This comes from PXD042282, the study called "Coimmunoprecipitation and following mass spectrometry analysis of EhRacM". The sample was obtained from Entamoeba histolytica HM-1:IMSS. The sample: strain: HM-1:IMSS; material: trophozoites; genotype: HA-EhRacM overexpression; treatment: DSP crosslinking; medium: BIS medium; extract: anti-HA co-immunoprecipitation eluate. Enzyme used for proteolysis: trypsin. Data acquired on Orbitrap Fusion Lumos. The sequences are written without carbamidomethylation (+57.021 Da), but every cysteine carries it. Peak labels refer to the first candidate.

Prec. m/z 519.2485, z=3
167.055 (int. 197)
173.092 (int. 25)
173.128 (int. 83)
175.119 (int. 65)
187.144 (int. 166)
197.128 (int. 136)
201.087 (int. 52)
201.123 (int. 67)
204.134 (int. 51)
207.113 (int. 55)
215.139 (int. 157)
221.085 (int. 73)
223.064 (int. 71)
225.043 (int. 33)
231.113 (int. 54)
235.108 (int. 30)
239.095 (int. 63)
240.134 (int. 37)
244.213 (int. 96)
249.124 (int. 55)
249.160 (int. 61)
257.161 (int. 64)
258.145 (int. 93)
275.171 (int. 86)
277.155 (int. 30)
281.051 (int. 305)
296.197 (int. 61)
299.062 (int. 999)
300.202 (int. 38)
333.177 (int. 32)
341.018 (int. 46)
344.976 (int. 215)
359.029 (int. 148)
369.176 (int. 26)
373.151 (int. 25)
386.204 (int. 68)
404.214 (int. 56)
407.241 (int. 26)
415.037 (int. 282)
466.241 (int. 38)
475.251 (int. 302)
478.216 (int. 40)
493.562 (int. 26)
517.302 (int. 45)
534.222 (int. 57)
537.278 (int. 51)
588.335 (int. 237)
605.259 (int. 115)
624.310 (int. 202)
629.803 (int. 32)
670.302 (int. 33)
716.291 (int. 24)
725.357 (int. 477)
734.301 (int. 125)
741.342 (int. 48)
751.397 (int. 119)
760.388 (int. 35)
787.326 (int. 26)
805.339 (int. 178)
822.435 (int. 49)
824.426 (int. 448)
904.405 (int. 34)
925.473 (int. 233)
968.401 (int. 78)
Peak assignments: y2 (275.17); y3 (404.21); y4 (475.25); y5 (588.34); y6 (751.40); y7 (822.44); b4 (534.22); b5 (605.26); b6 (734.30); b7 (805.34); b8 (968.40); y2-H2O (257.16); y2-NH3 (258.15); y3-H2O (386.20); b6-CH4SO (670.30); b6-H2O (716.29); b7-CH4SO (741.34); b7-H2O (787.33); b8-CH4SO (904.41)
Match: KM[Oxidation]EEAEAYLAEQK (confidence 0.99)
Mods: oxidation on M2
Molecular formula: C66H106N16O25S
Error: +0.1 ppm
Explained intensity: 25%
Cleavages seen: 8 of 12
Observed mass: 1554.724 Da
Residues the ladder does not order: K1-E4, Q12-K13
Apparently also in the isolation window: ITVTSAYQR (2+), giving y1 (175.12); b2 (215.14); y3 (466.24); y4 (537.28); y5 (624.31); y6 (725.36); y7 (824.43); y8 (925.47)